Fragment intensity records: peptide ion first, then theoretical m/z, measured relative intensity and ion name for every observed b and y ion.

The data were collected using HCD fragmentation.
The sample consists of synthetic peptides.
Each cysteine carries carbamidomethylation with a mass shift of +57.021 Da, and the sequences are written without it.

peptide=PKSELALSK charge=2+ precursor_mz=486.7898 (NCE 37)
	[147.11] 707 y1
	[226.15] 483 b2
	[234.14] 837 y2
	[313.19] 90 b3
	[347.23] 412 y3
	[418.27] 466 y4
	[438.26] 187 y8++
	[442.23] 69 b4
	[531.35] 270 y5
	[555.31] 89 b5
	[626.35] 202 b6
	[660.39] 124 y6
	[739.43] 89 b7
	[747.42] 1000 y7
	[826.47] 34 b8
	[875.52] 407 y8

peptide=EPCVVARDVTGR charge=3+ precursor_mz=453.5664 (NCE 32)
	[175.12] 49 y1
	[227.10] 6 b2
	[232.14] 15 y2
	[333.19] 61 y3
	[352.20] 66 y6++
	[387.71] 403 y7++
	[432.26] 73 y4
	[437.25] 1000 y8++
	[486.78] 485 y9++
	[547.28] 66 y5
	[566.80] 686 y10++
	[615.32] 33 y11++
	[656.31] 3 b6

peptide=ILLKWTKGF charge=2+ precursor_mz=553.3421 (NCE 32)
	[166.09] 334 y1
	[223.11] 256 y2
	[227.18] 1000 b2
	[340.26] 82 b3
	[351.20] 321 y3
	[383.72] 196 y6++
	[440.26] 342 y7++
	[442.29] 12 b7++
	[452.25] 281 y4
	[468.35] 42 b4
	[470.80] 81 b8++
	[496.80] 360 y8++
	[638.33] 585 y5
	[654.43] 78 b5
	[755.48] 91 b6
	[766.42] 550 y6
	[879.51] 690 y7
	[883.58] 25 b7
	[940.60] 23 b8
	[992.59] 178 y8

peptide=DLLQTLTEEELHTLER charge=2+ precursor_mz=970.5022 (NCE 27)
	[175.12] 147 y1
	[229.12] 491 b2
	[304.16] 109 y2
	[342.20] 339 b3
	[417.25] 143 y3
	[470.26] 136 b4
	[518.29] 348 y4
	[571.31] 286 b5
	[628.81] 36 y10++
	[655.35] 426 y5
	[684.39] 124 b6
	[685.35] 50 y11++
	[735.88] 208 y12++
	[768.44] 234 y6
	[785.44] 76 b7
	[799.90] 406 y13++
	[818.93] 6 b14++
	[856.45] 473 y14++
	[897.48] 245 y7
	[912.99] 107 y15++
	[914.48] 33 b8
	[1026.52] 365 y8
	[1043.53] 41 b9
	[1155.56] 408 y9
	[1172.57] 58 b10
	[1256.61] 1000 y10
	[1285.65] 29 b11
	[1369.70] 427 y11
	[1422.71] 103 b12
	[1470.74] 549 y12
	[1523.76] 48 b13
	[1598.80] 161 y13
	[1636.84] 17 b14
	[1711.89] 15 y14
	[1765.89] 40 b15

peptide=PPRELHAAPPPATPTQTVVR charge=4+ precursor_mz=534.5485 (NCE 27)
	[175.12] 58 y1
	[195.11] 25 b2
	[274.19] 29 y2
	[301.68] 17 y5++
	[323.85] 229 b9+++
	[352.21] 22 y6++
	[356.20] 114 b10+++
	[365.70] 114 b6++
	[373.26] 57 y3
	[388.55] 55 b11+++
	[400.73] 1000 y7++
	[412.23] 22 b12+++
	[436.74] 500 b8++
	[445.91] 95 b13+++
	[451.26] 126 y8++
	[474.30] 217 y4
	[480.26] 37 b4
	[485.27] 428 b9++
	[582.32] 53 b11++
	[593.34] 20 b5
	[602.36] 330 y5
	[617.84] 920 b12++
	[654.36] 38 b19+++
	[668.36] 571 b13++
	[703.41] 261 y6
	[730.40] 31 b6
	[800.46] 776 y7
	[872.47] 544 b8
	[901.51] 37 y8
	[969.53] 44 b9
	[972.55] 22 y9

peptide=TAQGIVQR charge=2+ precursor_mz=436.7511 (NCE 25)
	[173.09] 396 b2
	[175.12] 159 y1
	[258.17] 22 y4++
	[301.15] 92 b3
	[303.18] 272 y2
	[350.71] 338 y6++
	[358.17] 68 b4
	[386.23] 69 y7++
	[402.25] 347 y3
	[471.26] 30 b5
	[515.33] 93 y4
	[572.35] 1000 y5
	[700.41] 591 y6
	[771.45] 41 y7

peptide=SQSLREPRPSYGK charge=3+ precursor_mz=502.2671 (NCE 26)
	[147.11] 56 y1
	[204.13] 33 y2
	[216.10] 34 b2
	[367.20] 8 y3
	[399.71] 6 b7++
	[402.72] 1000 y7++
	[477.76] 25 b8++
	[551.28] 28 y5
	[569.80] 21 b10++
	[572.32] 9 b5
	[645.35] 88 y11++
	[651.33] 78 b11++
	[679.84] 330 b12++
	[701.36] 470 b6
	[709.38] 11 y12++

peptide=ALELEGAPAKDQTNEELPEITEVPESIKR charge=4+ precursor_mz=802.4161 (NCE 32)
	[175.12] 109 y1
	[185.13] 587 b2
	[303.21] 21 y2
	[314.17] 472 b3
	[365.22] 188 y6++
	[414.75] 46 y7++
	[427.26] 80 b4
	[466.59] 22 y12+++
	[479.27] 18 y8++
	[503.33] 86 y4
	[529.80] 56 y9++
	[556.30] 60 b5
	[586.34] 61 y10++
	[613.32] 33 b6
	[632.37] 34 y5
	[650.86] 24 y11++
	[684.36] 76 b7
	[699.39] 584 y12++
	[719.86] 16 b14++
	[729.43] 1000 y6
	[755.93] 97 y13++
	[781.41] 16 b8
	[784.38] 60 b15++
	[828.49] 227 y7
	[841.77] 95 y22+++
	[848.90] 33 b16++
	[865.45] 34 y23+++
	[905.45] 21 b17++
	[927.47] 49 y25+++
	[941.99] 21 y16++
	[957.54] 158 y8
	[965.16] 16 y26+++
	[992.52] 27 y17++
	[1011.52] 17 b28+++
	[1058.58] 313 y9
	[1114.06] 14 y19++
	[1125.56] 20 b21++
	[1171.67] 109 y10
	[1213.62] 13 y21++
	[1223.63] 32 b12
	[1262.15] 30 y22++
	[1300.71] 46 y11
	[1352.66] 14 b25++
	[1397.76] 307 y12
	[1510.85] 14 y13

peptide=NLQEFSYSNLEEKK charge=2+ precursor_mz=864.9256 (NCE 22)
	[147.11] 203 y1
	[228.13] 193 b2
	[356.19] 644 b3
	[485.24] 272 b4
	[751.36] 1000 y12++
	[1010.52] 197 y8
	[1097.55] 744 y9
	[1244.62] 318 y10
	[1373.66] 560 y11